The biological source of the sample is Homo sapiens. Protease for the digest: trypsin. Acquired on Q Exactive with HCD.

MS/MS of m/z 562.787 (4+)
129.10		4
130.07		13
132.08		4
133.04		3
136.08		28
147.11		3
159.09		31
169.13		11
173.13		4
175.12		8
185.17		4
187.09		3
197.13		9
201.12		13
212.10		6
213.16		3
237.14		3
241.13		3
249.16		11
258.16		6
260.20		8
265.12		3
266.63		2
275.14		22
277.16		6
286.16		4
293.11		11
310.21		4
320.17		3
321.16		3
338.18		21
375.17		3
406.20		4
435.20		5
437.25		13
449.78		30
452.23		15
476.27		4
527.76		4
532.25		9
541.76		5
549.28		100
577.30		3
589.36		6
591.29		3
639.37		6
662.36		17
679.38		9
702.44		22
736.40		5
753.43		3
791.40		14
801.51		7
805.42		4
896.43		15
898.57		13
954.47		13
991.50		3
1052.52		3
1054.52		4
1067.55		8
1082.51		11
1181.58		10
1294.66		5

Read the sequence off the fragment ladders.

Given a precursor m/z of 562.787 and a charge of 4+, the neutral mass equals 2247.119 Da.

y series, C-terminal end first, starting from the mass of water plus a proton (19.018):
y1 175.12: +156.10 = R
y3 452.23: +277.11 = perhaps N + Y (order unknown)
y4 549.28: +97.05 = P
y5 662.36: +113.08 = L/I
y6 791.40: +129.04 = E
y7 954.47: +163.07 = Y
y8 1067.55: +113.08 = L/I
What is left from the last y ion to MH+: 1180.58 = a stretch of undetermined residues

Reading from the N-terminal end, the b series starts at a proton (1.007):
b2 201.12: +200.11 = perhaps L/I + S, or T + V (order unknown)
b3 338.18: +137.06 = H
b4 437.25: +99.07 = V
b6 679.38: +242.13 = perhaps E + L/I, or K + N (order unknown)
b7 736.40: +57.02 = G
b8 896.43: +160.03 = C(+57.02)
b9 1082.51: +186.08 = W
b10 1181.58: +99.07 = V
b11 1294.66: +113.08 = L/I

From these steps alone: [200.11 Da]HV[242.13 Da]GC[Carbamidomethyl]WVLYELP[277.11 Da]R. L = Leu or Ile.

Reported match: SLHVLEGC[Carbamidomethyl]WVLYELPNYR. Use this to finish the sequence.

200.11 Da is SL, whose residues add up to 200.116.
242.13 Da is LE, whose residues add up to 242.127.
277.11 Da is NY, whose residues add up to 277.106.
Whole peptide: calculated 2247.115 Da, measured 2247.119.

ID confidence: very high, 99%
Identified fragments:
y1: 175.12
y3: 452.23
y4: 549.28
y4++: 275.14
y5: 662.36
y6: 791.40
y7: 954.47
y8: 1067.55
b2: 201.12
b3: 338.18
b4: 437.25
b6: 679.38
b7: 736.40
b8: 896.43
b9: 1082.51
b9++: 541.76
b10: 1181.58
b10++: 591.29
b11: 1294.66
y2-NH3: 321.16
y3-NH3: 435.20
y4-NH3: 532.25
y4-NH3++: 266.63
b3-H2O: 320.17
a2: 173.13
internal VL-CO: 185.17
internal PN: 212.10
internal VL: 213.16
internal HV: 237.14
internal LY-CO: 249.16
internal WV-CO: 258.16
internal YE-CO: 265.12
internal LY: 277.16
internal WV: 286.16
internal YE: 293.11
internal PNY: 375.17
internal LYE: 406.20
immonium C(cam): 133.04
immonium Y: 136.08
immonium W: 159.09